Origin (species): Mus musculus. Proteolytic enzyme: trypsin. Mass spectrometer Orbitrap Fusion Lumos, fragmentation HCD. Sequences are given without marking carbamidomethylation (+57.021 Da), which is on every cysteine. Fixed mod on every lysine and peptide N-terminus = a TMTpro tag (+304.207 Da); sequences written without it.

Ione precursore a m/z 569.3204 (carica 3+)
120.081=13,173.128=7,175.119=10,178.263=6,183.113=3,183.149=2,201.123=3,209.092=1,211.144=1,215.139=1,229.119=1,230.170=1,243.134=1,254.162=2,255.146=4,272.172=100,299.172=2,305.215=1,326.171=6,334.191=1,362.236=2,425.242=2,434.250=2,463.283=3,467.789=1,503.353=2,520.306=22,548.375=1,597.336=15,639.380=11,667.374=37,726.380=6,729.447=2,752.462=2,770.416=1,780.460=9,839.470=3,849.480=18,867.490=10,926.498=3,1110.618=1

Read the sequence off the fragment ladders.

Precursor record: m/z 569.3204 | charge 3+ | neutral mass 1704.939 Da.

y ions, from the C-terminus, starting at water plus a proton (19.018):
y1 175.119: +156.101 = R
y2 272.172: +97.053 = P
y 597.336: +325.164 = an unassigned stretch
y 726.380: +129.044 = E
y 839.470: +113.090 = L/I
y 926.498: +87.028 = S
Last y ion to whole peptide (MH+): 779.45 = an unassigned stretch

b series (read from the N-terminus; start 1.007, a proton):
b1 362.236: +361.229 = G with the terminal +304.21
b2 463.283: +101.047 = T
b3 520.306: +57.023 = G
b4 667.374: +147.068 = F
b5 780.460: +113.086 = L/I
b6 867.490: +87.030 = S

These singly charged ions give only part of the sequence: GTGFLSLE{325.164}PR. Any L could be I.

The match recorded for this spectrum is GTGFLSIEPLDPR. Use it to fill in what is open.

325.164: PLD, 325.164 by calculation
Its calculated mass is 1704.937 Da, and the precursor gives 1704.939.

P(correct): 99%
Fragment matches: 272.172 [y2]; 667.374 [b4]; 520.306 [b3]; 849.480 [b6-H2O]; 597.336 [y5]; 120.081 [immonium F]; 639.380 [a4]; 867.490 [b6]; 175.119 [y1]; 780.460 [b5]; 173.128 [int. LS-CO]; 726.380 [y6]; 326.171 [int. PLD]; 255.146 [y2-NH3]; 201.123 [int. LS]; 926.498 [y8]; 183.113 [int. LS-H2O]; 463.283 [b2]; 839.470 [y7]; 254.162 [y2-H2O]; 752.462 [a5]; 362.236 [b1]; 183.149 [int. PL-CO]; 299.172 [y5++]; 243.134 [int. IE]; 215.139 [int. IE-CO]; 211.144 [int. PL]; 305.215 [tag ion]; 229.119 [int. LD]